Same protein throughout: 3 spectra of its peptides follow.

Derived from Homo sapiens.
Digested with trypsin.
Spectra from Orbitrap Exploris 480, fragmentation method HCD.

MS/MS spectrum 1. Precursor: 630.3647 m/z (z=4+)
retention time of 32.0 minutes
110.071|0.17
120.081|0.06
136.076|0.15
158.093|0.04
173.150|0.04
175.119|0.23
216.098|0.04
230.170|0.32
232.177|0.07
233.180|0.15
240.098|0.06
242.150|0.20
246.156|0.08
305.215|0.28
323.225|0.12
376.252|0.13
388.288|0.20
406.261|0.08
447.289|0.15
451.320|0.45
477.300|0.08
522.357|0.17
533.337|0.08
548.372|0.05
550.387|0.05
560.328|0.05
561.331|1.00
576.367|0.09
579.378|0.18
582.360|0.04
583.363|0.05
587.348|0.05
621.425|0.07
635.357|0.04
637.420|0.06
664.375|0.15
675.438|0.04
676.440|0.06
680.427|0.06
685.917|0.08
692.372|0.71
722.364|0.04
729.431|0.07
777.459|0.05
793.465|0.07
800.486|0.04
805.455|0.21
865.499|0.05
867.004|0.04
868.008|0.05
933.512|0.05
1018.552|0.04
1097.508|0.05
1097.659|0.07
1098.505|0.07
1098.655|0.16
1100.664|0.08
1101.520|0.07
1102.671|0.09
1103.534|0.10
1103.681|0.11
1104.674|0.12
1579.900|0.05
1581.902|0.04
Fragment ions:
451.320	y1
522.357	y2
579.378	y3
680.427	y4
685.917	y8++
729.431	y9++
793.465	y10++
376.252	b1
447.289	b2
561.331	b3
692.372	b4
805.455	b5
933.512	b6
533.337	a3
664.375	a4
777.459	a5
216.098	internal QS
242.150	internal LQ
305.215	whole tag
Top hit: (tmtpro)-AANMLQQSGSK(tmtpro)NTGAK(tmtpro), 0.99

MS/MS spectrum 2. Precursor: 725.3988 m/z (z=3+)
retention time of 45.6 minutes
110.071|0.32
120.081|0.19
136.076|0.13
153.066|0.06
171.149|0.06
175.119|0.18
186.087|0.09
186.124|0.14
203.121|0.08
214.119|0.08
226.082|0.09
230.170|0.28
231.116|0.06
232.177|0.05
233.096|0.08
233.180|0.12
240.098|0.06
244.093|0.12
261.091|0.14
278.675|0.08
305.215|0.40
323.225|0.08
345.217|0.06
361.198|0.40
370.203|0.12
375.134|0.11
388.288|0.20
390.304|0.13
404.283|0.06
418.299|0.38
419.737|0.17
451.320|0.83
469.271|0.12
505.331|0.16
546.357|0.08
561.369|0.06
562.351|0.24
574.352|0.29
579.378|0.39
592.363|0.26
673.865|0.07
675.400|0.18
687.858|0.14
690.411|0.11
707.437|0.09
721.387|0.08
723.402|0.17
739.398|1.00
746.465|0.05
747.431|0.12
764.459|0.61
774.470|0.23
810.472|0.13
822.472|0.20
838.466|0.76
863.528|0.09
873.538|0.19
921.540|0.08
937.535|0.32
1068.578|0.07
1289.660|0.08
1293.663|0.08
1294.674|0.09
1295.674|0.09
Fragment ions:
451.320	y1
579.378	y2
707.437	y3
764.459	y4
863.528	y5
418.299	b1
505.331	b2
592.363	b3
739.398	b4
838.466	b5
937.535	b6
1068.578	b7
561.369	y2-H2O
562.351	y2-NH3
690.411	y3-NH3
747.431	y4-NH3
574.352	b3-H2O
675.400	b4-CH4SO
721.387	b4-H2O
774.470	b5-CH4SO
873.538	b6-CH4SO
390.304	a1
810.472	a5
186.087	internal GQ
186.124	internal NV-CO
203.121	internal VM-CO
214.119	internal NV
226.082	internal EN-H2O
231.116	internal VM
233.096	internal ME-CO
244.093	internal EN
261.091	internal ME
375.134	internal MEN
305.215	whole tag
Top hit: (tmtpro)-ISSM(ox)VVMENVGQQK(tmtpro), 0.99

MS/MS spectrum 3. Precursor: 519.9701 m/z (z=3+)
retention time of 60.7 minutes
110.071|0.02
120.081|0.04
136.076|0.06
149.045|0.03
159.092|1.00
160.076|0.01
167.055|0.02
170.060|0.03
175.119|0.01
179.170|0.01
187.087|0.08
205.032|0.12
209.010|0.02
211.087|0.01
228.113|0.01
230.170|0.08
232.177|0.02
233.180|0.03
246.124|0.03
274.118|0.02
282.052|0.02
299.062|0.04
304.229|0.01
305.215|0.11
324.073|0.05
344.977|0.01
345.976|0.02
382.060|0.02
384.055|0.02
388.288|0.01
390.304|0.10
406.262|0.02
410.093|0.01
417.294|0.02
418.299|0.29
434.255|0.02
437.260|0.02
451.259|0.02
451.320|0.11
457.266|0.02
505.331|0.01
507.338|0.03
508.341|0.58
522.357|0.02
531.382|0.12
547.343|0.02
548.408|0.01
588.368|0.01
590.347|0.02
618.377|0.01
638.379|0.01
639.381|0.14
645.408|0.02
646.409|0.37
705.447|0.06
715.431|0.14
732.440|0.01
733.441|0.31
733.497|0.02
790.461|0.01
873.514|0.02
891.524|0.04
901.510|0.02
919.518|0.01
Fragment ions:
451.320	y1
508.341	y2
639.381	y3
418.299	b1
531.382	b2
646.409	b3
733.441	b4
919.518	b5
715.431	b4-H2O
901.510	b5-H2O
390.304	a1
705.447	a4
891.524	a5
246.124	internal SW-CO
274.118	internal SW
159.092	immonium W
305.215	whole tag
Top hit: (tmtpro)-LIDSWMGK(tmtpro), 0.99

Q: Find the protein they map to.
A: ATP-dependent DNA helicase Q1 (RECQL, P46063).

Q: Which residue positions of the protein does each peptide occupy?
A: ISSMVVMENVGQQK (426-439), LIDSWMGK (515-522), AANMLQQSGSKNTGAK (627-642).

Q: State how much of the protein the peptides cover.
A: Together they cover 38 out of 649 residues (6%).